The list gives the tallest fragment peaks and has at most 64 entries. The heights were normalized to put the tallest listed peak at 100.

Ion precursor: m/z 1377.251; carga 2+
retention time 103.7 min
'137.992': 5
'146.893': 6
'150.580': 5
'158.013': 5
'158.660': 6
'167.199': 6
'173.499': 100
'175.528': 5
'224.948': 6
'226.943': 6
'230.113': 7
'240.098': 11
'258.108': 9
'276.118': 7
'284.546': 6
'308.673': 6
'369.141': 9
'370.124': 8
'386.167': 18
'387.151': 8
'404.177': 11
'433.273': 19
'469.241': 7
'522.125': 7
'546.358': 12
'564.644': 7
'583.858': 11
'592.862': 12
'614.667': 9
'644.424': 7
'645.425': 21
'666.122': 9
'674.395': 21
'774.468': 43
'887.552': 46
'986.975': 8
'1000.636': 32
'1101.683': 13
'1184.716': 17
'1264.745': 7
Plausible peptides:
* (+304.21)-QIVEILTTYASAVGIGTTQVQQE (90%)
PTMs: a TMTpro tag on the N-terminus | Molecular formula: C115[13C]7H202N28[15N]2O41 | Matched intensity: 47% | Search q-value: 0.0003 | Organism: Rattus norvegicus | Observed mass: 2752.487 Da | Stretches of unproven order: T8-V20, Q22-E23
Matched peaks: b5+ 887.552; b4+ 774.468; b6+ 1000.636; b3+ 645.425; b1+ 433.273; y3-H2O+ 386.167; b8-H2O+ 1184.716; b7+ 1101.683; b2+ 546.358; y3+ 404.177; y2-H2O+ 258.108; y3-NH3+ 387.151; int. TQ 230.113; y2+ 276.118

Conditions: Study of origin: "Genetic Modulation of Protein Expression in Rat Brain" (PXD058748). The biological source of the sample is Rattus norvegicus. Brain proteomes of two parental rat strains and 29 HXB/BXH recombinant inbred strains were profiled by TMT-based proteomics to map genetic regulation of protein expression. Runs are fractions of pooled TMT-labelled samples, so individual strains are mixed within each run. Sample conditions: material: whole brain. The peptides come from proteins digested with trypsin. Spectra from Orbitrap Fusion, fragmentation method HCD.